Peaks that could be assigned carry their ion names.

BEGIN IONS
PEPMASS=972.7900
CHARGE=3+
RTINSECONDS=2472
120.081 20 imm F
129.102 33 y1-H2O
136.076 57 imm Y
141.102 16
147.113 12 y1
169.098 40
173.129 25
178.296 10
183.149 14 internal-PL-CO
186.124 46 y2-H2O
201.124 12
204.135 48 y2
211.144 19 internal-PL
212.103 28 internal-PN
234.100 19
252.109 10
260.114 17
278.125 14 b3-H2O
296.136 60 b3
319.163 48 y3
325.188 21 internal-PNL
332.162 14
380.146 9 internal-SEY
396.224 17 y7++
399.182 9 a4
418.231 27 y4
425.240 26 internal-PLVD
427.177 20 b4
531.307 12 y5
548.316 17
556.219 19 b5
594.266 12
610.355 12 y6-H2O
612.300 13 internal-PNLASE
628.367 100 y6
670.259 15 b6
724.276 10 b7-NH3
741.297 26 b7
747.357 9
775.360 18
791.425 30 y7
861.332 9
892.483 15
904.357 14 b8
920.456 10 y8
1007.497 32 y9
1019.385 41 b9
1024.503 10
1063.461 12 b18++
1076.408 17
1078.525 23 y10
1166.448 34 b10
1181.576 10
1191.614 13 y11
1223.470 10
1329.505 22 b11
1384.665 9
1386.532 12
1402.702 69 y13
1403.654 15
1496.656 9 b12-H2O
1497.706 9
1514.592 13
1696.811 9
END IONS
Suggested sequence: GTHMENAYDFYK[+57.0215]PNLASEYPLVDGK (confidence 0.70)
Measured neutral mass: 2915.348 Da

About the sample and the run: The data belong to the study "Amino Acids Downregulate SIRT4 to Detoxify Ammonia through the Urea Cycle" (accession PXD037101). In terms of species, the sample is from Mus musculus. The study asks how amino acids regulate ammonia removal and shows that SIRT4 removes lysine carbamylation from ornithine transcarbamylase (OTC K307) to inactivate it. These two runs are carbamyl-lysine-enriched peptide analyses of mouse liver, used to screen for carbamylated proteins. The sample: material: liver; extract: carbamyl-lysine peptide immunoenrichment. For digestion, trypsin was used. Recorded with HCD fragmentation (instrument: Orbitrap Fusion Lumos).